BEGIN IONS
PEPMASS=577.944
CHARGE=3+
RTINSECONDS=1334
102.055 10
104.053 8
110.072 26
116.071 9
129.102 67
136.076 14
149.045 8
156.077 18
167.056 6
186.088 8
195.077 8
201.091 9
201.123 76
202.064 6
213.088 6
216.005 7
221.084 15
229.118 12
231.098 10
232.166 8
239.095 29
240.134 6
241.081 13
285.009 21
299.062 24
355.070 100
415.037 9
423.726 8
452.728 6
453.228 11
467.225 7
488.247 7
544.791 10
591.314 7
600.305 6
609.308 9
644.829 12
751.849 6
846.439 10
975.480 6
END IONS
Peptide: EEGQAELEGAQKEARS [probable]
Modified residues: none; Formula: C69H114N22O30; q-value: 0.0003; Order not fixed by the main ion series: E1-Q4, G9-S16
Fragment matches: 241.08 -> b2-H2O; 644.83 -> y12++; 544.79 -> y10++; 102.06 -> a1; 846.44 -> y8; 231.10 -> a2; 609.31 -> y11++; 423.73 -> y8++; 488.25 -> y9++; 975.48 -> y9; 600.31 -> y11-H2O++

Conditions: The sample was prepared from Siniperca chuatsi. Experimental condition: material: fermented fish (Chouguiyu); treatment: spontaneous fermentation; time: 8 days fermentation; extract: peptide extract (0.01 M HCl, ethanol deproteinised). The peptides were not produced by a protease digestion step. Mass spectrometer Q Exactive HF, fragmentation HCD.